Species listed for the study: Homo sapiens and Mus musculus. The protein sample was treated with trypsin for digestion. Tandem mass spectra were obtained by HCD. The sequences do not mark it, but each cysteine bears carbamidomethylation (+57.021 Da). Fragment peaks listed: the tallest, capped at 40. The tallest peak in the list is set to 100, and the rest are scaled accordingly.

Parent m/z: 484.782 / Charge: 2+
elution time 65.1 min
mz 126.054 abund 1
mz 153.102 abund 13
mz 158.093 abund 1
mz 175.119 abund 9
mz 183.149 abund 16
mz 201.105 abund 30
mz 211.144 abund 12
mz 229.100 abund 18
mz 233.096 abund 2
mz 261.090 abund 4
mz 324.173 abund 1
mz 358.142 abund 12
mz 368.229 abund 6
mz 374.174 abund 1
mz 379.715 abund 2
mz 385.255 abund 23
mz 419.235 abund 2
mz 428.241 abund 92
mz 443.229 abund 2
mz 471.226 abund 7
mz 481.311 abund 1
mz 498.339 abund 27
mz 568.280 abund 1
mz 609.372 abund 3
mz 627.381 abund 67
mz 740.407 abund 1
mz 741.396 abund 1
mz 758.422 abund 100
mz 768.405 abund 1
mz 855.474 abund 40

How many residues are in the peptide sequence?
Residue count: 8.

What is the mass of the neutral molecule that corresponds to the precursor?
Multiplying (m/z − 1.00728) by 2 gives a neutral mass of 967.549 Da.

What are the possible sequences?
- [Acetyl]-M[Oxidation]APLLPIR (very high, 99%)

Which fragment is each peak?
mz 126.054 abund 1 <unassigned>
mz 153.102 abund 13 <unassigned>
mz 158.093 abund 1 <y1-NH3>
mz 175.119 abund 9 <y1>
mz 183.149 abund 16 <unassigned>
mz 201.105 abund 30 <unassigned>
mz 211.144 abund 12 <unassigned>
mz 229.100 abund 18 <unassigned>
mz 233.096 abund 2 <a2>
mz 261.090 abund 4 <b2>
mz 324.173 abund 1 <unassigned>
mz 358.142 abund 12 <b3>
mz 368.229 abund 6 <y3-NH3>
mz 374.174 abund 1 <unassigned>
mz 379.715 abund 2 <unassigned>
mz 385.255 abund 23 <y3>
mz 419.235 abund 2 <unassigned>
mz 428.241 abund 92 <unassigned>
mz 443.229 abund 2 <a4>
mz 471.226 abund 7 <b4>
mz 481.311 abund 1 <y4-NH3>
mz 498.339 abund 27 <y4>
mz 568.280 abund 1 <unassigned>
mz 609.372 abund 3 <unassigned>
mz 627.381 abund 67 <unassigned>
mz 740.407 abund 1 <unassigned>
mz 741.396 abund 1 <unassigned>
mz 758.422 abund 100 <unassigned>
mz 768.405 abund 1 <unassigned>
mz 855.474 abund 40 <unassigned>

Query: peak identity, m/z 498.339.
The ion y4 accounts for m/z 498.339: the last 4 residues (LPIR), charge 1+.

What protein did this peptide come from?
Uroplakin-2 (UPK2, O00526, Homo sapiens), residues 1 to 8.

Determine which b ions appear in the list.
b2, b3 and b4.

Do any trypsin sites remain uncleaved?
No, none.